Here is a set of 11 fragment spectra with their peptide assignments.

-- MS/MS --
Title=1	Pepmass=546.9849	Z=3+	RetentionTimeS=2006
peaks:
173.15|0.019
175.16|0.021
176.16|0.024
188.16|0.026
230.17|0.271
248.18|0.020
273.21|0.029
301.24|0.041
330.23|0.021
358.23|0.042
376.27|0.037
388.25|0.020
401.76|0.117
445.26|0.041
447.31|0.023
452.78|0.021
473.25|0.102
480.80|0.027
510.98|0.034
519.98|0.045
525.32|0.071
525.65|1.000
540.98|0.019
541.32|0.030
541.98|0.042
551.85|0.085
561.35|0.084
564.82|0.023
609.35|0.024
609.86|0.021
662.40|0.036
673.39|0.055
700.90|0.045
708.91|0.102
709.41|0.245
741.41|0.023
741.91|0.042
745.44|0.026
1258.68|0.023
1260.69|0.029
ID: [TMT6plex]-QDK[TMT6plex]M[Oxidation]TNAK[TMT6plex] 0.90
Mass error: -3.1 ppm | Backbone bonds with an ion: 6 of 7 | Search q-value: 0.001 | Residues the ladder does not order: K3-M4
Annotation:
230.17: tag ion
330.23: a1
358.23: b1
376.27: y1
445.26: a2
447.31: y2
473.25: b2
525.65: precursor-CH4SO 3+
540.98: precursor-H2O 3+
541.32: precursor-H2O 3+ isotope
561.35: y3
662.40: y4
745.44: y5-CH4SO

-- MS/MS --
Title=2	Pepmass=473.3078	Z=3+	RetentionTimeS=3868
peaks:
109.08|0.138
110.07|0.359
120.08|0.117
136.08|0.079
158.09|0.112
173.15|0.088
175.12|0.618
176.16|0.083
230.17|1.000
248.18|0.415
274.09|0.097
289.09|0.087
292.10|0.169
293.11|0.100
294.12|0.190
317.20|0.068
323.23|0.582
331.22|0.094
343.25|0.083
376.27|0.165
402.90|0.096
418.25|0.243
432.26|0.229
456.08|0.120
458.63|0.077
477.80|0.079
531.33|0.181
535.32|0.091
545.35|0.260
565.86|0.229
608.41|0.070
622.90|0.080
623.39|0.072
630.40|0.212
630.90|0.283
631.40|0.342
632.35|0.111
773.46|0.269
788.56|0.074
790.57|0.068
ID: [TMT6plex]-TTLLDK[TMT6plex]LR 0.99
Mass error: -3.8 ppm | Backbone bonds with an ion: 6 of 7 | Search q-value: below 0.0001 | Residues the ladder does not order: L4-D5
Annotation:
158.09: y1-NH3
175.12: y1
230.17: tag ion
323.23: y3 2+
331.22: b1
432.26: b2
545.35: b3
565.86: b6 2+
773.46: b5

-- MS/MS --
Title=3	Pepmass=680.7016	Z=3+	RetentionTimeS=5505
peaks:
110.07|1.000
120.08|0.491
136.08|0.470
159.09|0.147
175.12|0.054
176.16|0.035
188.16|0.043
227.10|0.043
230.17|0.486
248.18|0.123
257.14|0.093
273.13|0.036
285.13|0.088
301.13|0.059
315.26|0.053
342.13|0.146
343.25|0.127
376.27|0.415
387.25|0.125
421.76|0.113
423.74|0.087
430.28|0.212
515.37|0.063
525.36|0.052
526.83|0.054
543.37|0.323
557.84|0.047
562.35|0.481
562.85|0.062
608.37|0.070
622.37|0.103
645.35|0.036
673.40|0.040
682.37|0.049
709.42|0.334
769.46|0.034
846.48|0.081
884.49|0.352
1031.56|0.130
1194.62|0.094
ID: [TMT6plex]-LSLPEDFYHFWK[TMT6plex] 0.99
Mass error: -4.5 ppm | Backbone bonds with an ion: 10 of 11 | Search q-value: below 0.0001 | Residues the ladder does not order: P4-E5
Annotation:
110.07: imm H
120.08: imm F
136.08: imm Y
159.09: imm W
227.10: int PE
230.17: tag ion
257.14: int HF-CO
273.13: int YH-CO
285.13: int HF
301.13: int YH
315.26: a1
342.13: int PED
343.25: b1
376.27: y1
423.74: y4 2+
430.28: b2
515.37: a3
525.36: b3-H2O
543.37: b3
562.35: y2
709.42: y3
769.46: b5
846.48: y4
884.49: b6
1031.56: b7
1194.62: b8

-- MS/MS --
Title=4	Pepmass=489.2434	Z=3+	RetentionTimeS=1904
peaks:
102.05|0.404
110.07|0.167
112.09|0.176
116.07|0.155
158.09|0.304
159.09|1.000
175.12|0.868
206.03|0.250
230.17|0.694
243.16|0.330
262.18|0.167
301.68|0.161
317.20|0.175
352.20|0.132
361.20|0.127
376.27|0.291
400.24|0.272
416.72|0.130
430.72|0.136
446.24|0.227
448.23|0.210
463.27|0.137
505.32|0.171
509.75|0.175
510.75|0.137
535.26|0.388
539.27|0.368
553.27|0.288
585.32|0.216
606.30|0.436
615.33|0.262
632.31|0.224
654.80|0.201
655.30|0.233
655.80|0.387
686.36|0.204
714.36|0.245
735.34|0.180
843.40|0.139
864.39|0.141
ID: [TMT6plex]-SEREEASSWR 0.99
Mass error: -5.2 ppm | Backbone bonds with an ion: 9 of 9 | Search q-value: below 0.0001 | Residues the ladder does not order: none
Annotation:
102.05: imm E
112.09: imm R-NH3
158.09: y1-NH3
159.09: imm W
175.12: y1
230.17: tag ion
301.68: b3 2+
317.20: b1
361.20: y2
430.72: b5 2+
446.24: b2
448.23: y3
509.75: b7 2+
510.75: y8 2+
535.26: y4
553.27: b8 2+
585.32: b3-NH3
606.30: y5
714.36: b4-NH3
735.34: y6
843.40: b5-NH3
864.39: y7

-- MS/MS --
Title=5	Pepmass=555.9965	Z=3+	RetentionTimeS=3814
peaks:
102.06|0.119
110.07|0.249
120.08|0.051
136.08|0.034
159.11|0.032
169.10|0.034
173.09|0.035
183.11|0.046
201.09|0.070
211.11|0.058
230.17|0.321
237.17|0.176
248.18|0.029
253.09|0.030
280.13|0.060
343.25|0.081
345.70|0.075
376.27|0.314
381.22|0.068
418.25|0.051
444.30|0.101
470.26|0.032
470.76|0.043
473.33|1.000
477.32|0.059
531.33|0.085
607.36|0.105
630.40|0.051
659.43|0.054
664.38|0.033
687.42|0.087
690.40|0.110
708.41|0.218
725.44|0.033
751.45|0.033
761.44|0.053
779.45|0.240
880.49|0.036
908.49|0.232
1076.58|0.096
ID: [TMT6plex]-LTYTAEVSVPK[TMT6plex] 0.99
Mass error: -4.7 ppm | Backbone bonds with an ion: 9 of 10 | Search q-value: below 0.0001 | Residues the ladder does not order: S8-V9
Annotation:
102.06: imm E
136.08: imm Y
173.09: int TA
201.09: int AE
230.17: tag ion
237.17: y2 2+
343.25: b1
376.27: y1
444.30: b2
473.33: y2
607.36: b3
659.43: y4
690.40: b4-H2O
708.41: b4
751.45: a5
761.44: b5-H2O
779.45: b5
880.49: a6
908.49: b6
1076.58: b8-H2O

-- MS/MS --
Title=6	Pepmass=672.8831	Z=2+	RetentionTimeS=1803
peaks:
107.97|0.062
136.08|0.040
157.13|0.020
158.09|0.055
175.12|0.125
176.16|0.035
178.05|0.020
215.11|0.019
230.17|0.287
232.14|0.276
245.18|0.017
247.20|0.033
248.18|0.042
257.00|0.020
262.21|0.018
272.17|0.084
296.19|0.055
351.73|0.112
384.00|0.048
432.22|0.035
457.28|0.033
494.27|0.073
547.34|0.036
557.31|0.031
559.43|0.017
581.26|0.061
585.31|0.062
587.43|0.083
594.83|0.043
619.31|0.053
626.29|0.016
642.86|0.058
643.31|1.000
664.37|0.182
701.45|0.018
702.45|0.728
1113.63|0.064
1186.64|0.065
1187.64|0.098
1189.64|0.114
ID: [TMT6plex]-K[TMT6plex]DPNAEGR 0.95
Mass error: -3.5 ppm | Backbone bonds with an ion: 5 of 7 | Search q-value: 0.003 | Residues the ladder does not order: P3-N4, A5-E6
Annotation:
158.09: y1-NH3
175.12: y1
215.11: y2-NH3
230.17: tag ion
232.14: y2
432.22: y4
457.28: b4 2+
557.31: b6 2+
559.43: a1
587.43: b1
626.29: y6-NH3
643.31: y6
664.37: precursor-NH3 2+
702.45: b2
1113.63: b6

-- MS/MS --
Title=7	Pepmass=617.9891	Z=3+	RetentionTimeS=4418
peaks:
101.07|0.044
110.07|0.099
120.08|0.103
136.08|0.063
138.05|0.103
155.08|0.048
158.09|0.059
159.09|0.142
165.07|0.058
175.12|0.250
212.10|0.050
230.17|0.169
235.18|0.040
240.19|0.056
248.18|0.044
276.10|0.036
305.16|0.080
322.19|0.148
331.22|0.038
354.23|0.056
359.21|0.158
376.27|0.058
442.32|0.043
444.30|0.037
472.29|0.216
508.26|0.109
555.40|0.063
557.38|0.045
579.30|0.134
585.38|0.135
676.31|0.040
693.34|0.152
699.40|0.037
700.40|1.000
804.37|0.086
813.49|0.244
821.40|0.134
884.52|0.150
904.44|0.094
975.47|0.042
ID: [TMT6plex]-ELLDLAM[Oxidation]QNAWFR 0.99
Mass error: -5.2 ppm | Backbone bonds with an ion: 12 of 12 | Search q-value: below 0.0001 | Residues the ladder does not order: none
Annotation:
101.07: imm Q
120.08: imm F
158.09: y1-NH3
159.09: imm W
175.12: y1
230.17: tag ion
276.10: int M[Oxidation]Q
305.16: y2-NH3
322.19: y2
331.22: a1
359.21: b1
444.30: a2
472.29: b2
508.26: y3
557.38: a3
579.30: y4
585.38: b3
676.31: y5-NH3
693.34: y5
700.40: b4
804.37: y6-NH3
813.49: b5
821.40: y6
884.52: b6
904.44: y7-CH4SO
975.47: y8-CH4SO

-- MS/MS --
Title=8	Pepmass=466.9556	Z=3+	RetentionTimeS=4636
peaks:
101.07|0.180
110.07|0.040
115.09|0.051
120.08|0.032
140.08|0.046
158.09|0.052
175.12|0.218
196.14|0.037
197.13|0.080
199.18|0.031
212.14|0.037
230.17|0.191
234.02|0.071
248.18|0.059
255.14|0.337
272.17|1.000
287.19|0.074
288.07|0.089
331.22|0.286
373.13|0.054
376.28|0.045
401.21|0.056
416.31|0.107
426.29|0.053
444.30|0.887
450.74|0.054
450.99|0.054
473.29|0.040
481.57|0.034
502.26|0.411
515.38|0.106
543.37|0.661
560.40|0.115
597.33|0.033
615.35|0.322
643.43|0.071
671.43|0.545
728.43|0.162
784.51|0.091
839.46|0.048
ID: [TMT6plex]-TLVQILTEPR 0.99
Mass error: +0.3 ppm | Backbone bonds with an ion: 9 of 9 | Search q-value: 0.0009 | Residues the ladder does not order: none
Annotation:
101.07: imm Q
158.09: y1-NH3
175.12: y1
230.17: tag ion
255.14: y2-NH3
272.17: y2
331.22: b1
401.21: y3
416.31: a2
426.29: b2-H2O
444.30: b2
502.26: y4
515.38: a3
543.37: b3
597.33: y5-H2O
615.35: y5
643.43: a4
671.43: b4
728.43: y6
784.51: b5
839.46: y7-NH3

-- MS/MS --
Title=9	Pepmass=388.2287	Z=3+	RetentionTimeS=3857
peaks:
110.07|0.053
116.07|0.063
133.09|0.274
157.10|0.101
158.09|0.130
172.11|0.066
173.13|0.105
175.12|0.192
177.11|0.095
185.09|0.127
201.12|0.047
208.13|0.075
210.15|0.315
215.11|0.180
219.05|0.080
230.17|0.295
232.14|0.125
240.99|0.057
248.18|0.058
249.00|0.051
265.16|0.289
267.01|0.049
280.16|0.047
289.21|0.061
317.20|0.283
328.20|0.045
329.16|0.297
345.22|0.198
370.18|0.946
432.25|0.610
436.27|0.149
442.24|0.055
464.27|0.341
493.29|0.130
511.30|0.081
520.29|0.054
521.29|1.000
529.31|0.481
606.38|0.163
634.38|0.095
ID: [TMT6plex]-SFGLPSIGR 0.99
Mass error: -5.7 ppm | Backbone bonds with an ion: 8 of 8 | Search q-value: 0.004 | Residues the ladder does not order: none
Annotation:
157.10: int PS-CO
158.09: y1-NH3
173.13: int SI-CO
175.12: y1
185.09: int PS
201.12: int SI
215.11: y2-NH3
230.17: tag ion
232.14: y2
265.16: y5 2+
289.21: a1
317.20: b1
328.20: y3-NH3
345.22: y3
432.25: y4
436.27: a2
464.27: b2
493.29: a3
511.30: y5-H2O
521.29: b3
529.31: y5
606.38: a4
634.38: b4

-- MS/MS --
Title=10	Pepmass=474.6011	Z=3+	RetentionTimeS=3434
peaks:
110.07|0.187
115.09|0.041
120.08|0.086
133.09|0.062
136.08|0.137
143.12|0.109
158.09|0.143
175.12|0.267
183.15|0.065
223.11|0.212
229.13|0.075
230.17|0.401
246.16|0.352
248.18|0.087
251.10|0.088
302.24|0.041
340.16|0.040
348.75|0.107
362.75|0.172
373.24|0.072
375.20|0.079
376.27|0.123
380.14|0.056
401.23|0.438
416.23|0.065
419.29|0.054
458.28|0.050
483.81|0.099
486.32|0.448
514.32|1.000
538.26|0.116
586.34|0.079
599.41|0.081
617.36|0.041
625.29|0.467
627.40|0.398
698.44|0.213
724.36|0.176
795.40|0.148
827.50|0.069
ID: [TMT6plex]-GGGIIAVSYEAR 0.99
Mass error: -4.4 ppm | Backbone bonds with an ion: 9 of 11 | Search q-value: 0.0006 | Residues the ladder does not order: G1-G3
Annotation:
136.08: imm Y
158.09: y1-NH3
175.12: y1
223.11: int SY-CO
229.13: y2-NH3
230.17: tag ion
246.16: y2
251.10: int SY
373.24: a3
375.20: y3
380.14: int SYE
401.23: b3
486.32: a4
514.32: b4
538.26: y4
599.41: a5
625.29: y5
627.40: b5
698.44: b6
724.36: y6
795.40: y7

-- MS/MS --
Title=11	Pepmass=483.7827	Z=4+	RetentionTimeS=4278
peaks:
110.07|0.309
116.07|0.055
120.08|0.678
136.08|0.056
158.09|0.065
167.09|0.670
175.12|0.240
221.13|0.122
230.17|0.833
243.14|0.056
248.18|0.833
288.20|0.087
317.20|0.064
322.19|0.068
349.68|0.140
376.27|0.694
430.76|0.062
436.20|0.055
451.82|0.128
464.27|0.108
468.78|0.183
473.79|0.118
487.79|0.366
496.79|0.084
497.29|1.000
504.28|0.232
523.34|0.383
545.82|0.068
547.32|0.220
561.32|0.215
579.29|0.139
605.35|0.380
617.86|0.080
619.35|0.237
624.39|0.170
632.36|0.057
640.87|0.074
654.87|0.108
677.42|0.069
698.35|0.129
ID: [TMT6plex]-SFDK[TMT6plex]GPFATFK[TMT6plex] 0.99
Mass error: -5.6 ppm | Backbone bonds with an ion: 10 of 10 | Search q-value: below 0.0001 | Residues the ladder does not order: none
Annotation:
120.08: imm F
230.17: tag ion
317.20: b1
376.27: y1
464.27: b2
468.78: b4 2+
497.29: b5 2+
523.34: y2
545.82: b6 2+
579.29: b3
619.35: b7 2+
624.39: y3
654.87: b8 2+
677.42: y8 2+

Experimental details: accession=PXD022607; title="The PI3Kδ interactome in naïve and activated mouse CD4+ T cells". The sample was sourced from Mus musculus. Conditions of this sample: material: CD4+ T cell blasts; extract: streptavidin affinity purification; mixed: p110δ-AviTag vs control pull-down, unstimulated vs TCR-stimulated. Peptides were produced with trypsin as the protease. Fragmentation was carried out by HCD, with Q Exactive Plus as the instrument.